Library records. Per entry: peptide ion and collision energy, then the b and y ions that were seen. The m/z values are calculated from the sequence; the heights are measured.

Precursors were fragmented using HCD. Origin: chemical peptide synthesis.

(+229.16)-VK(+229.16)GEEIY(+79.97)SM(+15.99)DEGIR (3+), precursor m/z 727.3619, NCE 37
175.12; 36% [y1] / 288.20; 5% [y2] / 329.24; 13% [b1]
343.75; 10% [b2++] / 345.22; 37% [y3] / 372.26; 8% [b3++]
436.78; 30% [b4++] / 474.27; 73% [y4] / 501.31; 54% [b5++]
557.85; 25% [b6++] / 589.29; 8% [y5] / 679.36; 100% [b7++]
686.50; 2% [b2] / 722.88; 8% [b8++] / 796.40; 1% [b9++]
853.91; 6% [b10++] / 872.56; 1% [b4] / 918.43; 1% [b11++]
946.94; 3% [b12++] / 1001.60; 3% [b5] / 1066.39; 1% [y8]
1114.69; 2% [b6]

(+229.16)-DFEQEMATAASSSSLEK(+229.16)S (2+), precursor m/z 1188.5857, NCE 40
345.20; 100% [b1] / 463.31; 52% [y2] / 492.27; 39% [b2]
592.35; 32% [y3] / 621.31; 86% [b3] / 705.43; 11% [y4]
749.37; 56% [b4] / 792.47; 12% [y5] / 878.41; 96% [b5]
966.53; 11% [y7] / 1009.45; 43% [b6] / 1053.56; 14% [y8]
1080.49; 27% [b7] / 1124.60; 7% [y9] / 1181.53; 11% [b8]
1195.64; 8% [y10] / 1252.57; 8% [b9] / 1296.68; 7% [y11]

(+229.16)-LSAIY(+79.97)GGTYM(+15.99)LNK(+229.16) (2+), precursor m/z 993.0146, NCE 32
343.25; 100% [b1] / 376.28; 66% [y1] / 430.29; 71% [b2]
490.32; 49% [y2] / 501.32; 83% [b3] / 603.40; 33% [y3]
614.41; 67% [b4] / 686.31; 1% [y9++] / 750.44; 11% [y4]
857.44; 31% [b5] / 913.50; 8% [y5] / 914.46; 16% [b6]
971.48; 10% [b7] / 1014.55; 4% [y6] / 1071.57; 6% [y7]
1072.53; 6% [b8] / 1128.59; 14% [y8] / 1235.59; 7% [b9]
1371.62; 13% [y9] / 1382.63; 4% [b10] / 1484.71; 7% [y10]
1495.71; 3% [b11] / 1555.74; 5% [y11] / 1609.75; 4% [b12]
1642.77; 9% [y12]

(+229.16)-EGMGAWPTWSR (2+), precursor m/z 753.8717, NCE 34
175.12; 44% [y1] / 359.21; 44% [b1] / 416.23; 22% [b2]
547.27; 22% [b3] / 604.30; 22% [b4] / 646.33; 44% [y5]
675.33; 89% [b5] / 832.41; 22% [y6] / 861.41; 100% [b6]
960.47; 22% [y8] / 1059.51; 22% [b8] / 1148.53; 56% [y10]
1332.62; 11% [b10]

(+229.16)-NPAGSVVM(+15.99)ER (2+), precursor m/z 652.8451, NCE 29
175.12; 24% [y1] / 304.16; 2% [y2] / 344.21; 100% [b1]
441.27; 2% [b2] / 481.24; 2% [y9++] / 512.30; 9% [b3]
550.27; 2% [y4] / 569.32; 2% [b4] / 656.36; 8% [b5]
755.42; 13% [b6] / 793.39; 8% [y7] / 854.49; 21% [b7]
864.42; 2% [y8] / 961.48; 69% [y9] / 1001.53; 7% [b8]
1130.57; 12% [b9]

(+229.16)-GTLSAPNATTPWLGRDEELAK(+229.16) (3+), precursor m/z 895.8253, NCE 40
287.19; 23% [b1] / 376.28; 100% [y1] / 388.24; 44% [b2]
447.31; 23% [y2] / 501.32; 43% [b3] / 560.40; 20% [y3]
573.82; 4% [y8++] / 588.36; 81% [b4] / 659.39; 83% [b5]
689.44; 12% [y4] / 771.93; 16% [y11++] / 818.48; 18% [y5]
870.49; 16% [b7] / 933.51; 13% [y6] / 934.50; 8% [b16++]
941.53; 14% [b8] / 1014.04; 20% [y16++] / 1042.57; 10% [b9]
1049.56; 14% [y17++] / 1063.54; 6% [b18++] / 1093.08; 8% [y18++]
1143.62; 13% [b10] / 1146.63; 5% [y8] / 1149.62; 6% [y19++]
1155.60; 5% [b20++] / 1542.85; 12% [y11]

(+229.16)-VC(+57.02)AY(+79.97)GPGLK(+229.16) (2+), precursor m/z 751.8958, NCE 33
329.24; 100% [b1] / 376.28; 89% [y1] / 489.27; 39% [b2]
489.36; 19% [y2] / 546.38; 6% [y3] / 560.31; 26% [b3]
587.78; 4% [y8++] / 643.43; 39% [y4] / 700.46; 47% [y5]
803.34; 25% [b4] / 860.36; 20% [b5] / 943.49; 18% [y6]
1014.52; 21% [y7] / 1127.52; 23% [b8] / 1174.55; 28% [y8]

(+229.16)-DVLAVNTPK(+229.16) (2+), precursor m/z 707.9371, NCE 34
345.20; 61% [b1] / 376.28; 15% [y1] / 444.27; 53% [b2]
473.33; 100% [y2] / 557.35; 52% [b3] / 574.38; 19% [y3]
628.39; 63% [b4] / 688.42; 35% [y4] / 727.46; 33% [b5]
787.49; 20% [y5] / 841.50; 20% [b6] / 858.52; 19% [y6]
942.55; 14% [b7] / 971.61; 12% [y7] / 1070.68; 5% [y8]

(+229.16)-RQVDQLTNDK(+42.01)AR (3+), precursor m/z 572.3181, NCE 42
175.12; 30% [y1] / 193.64; 5% [b1++] / 246.16; 7% [y2]
257.67; 9% [b2++] / 307.20; 5% [b3++] / 364.72; 100% [b4++]
386.27; 9% [b1] / 416.26; 38% [y3] / 428.75; 19% [b5++]
485.29; 3% [b6++] / 514.33; 1% [b2] / 531.29; 9% [y4]
535.81; 1% [b7++] / 592.83; 2% [b8++] / 613.40; 2% [b3]
645.33; 16% [y5] / 650.35; 6% [b9++] / 728.43; 12% [b4]
746.38; 19% [y6] / 856.48; 4% [b5] / 859.46; 7% [y7]
987.52; 7% [y8] / 1299.69; 1% [b9]